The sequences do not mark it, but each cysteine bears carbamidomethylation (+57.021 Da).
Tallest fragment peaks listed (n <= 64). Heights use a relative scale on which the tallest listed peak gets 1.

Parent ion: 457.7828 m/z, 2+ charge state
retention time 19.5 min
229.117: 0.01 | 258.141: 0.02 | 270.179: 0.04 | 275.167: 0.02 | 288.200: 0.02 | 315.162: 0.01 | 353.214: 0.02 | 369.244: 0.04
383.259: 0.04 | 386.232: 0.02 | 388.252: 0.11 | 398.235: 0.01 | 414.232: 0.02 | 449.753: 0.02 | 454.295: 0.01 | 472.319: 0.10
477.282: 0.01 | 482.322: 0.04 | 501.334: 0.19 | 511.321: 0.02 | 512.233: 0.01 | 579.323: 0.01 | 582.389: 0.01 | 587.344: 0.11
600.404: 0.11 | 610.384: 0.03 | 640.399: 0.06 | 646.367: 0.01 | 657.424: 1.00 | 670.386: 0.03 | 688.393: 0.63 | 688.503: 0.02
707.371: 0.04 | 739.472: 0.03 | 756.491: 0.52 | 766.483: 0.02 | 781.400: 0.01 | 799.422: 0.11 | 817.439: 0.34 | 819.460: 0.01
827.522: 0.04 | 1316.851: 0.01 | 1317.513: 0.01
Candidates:
- SAVGVILQK	0.99
PTMs: none; Formula: C41H75N11O12; Monoisotopic mass: 913.5597 Da; Intensity explained: 57%; Cleavages seen: 7 of 8; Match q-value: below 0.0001; Source protein: 60S ribosomal protein L21 (PDIGIT_LOCUS9054, A0A9W4UJD7)
Assigned peaks:
275.167: y2
388.252: y3
501.334: y4
600.404: y5
657.424: y6
756.491: y7
827.522: y8
258.141: b3
315.162: b4
414.232: b5
640.399: b7
739.472: y7-NH3
270.179: internal GVI
369.244: internal VGVI
383.259: internal GVIL
454.295: internal VILQ

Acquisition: Sample origin: Periconia digitata. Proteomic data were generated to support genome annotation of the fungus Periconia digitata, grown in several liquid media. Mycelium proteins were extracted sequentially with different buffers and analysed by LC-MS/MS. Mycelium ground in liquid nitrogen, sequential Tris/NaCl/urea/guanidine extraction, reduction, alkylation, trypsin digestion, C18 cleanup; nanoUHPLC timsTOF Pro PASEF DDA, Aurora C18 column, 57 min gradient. The sample: strain: Y3 (CNCM I-4278); material: mycelium. For digestion, trypsin was used. Instrument: timsTOF Pro.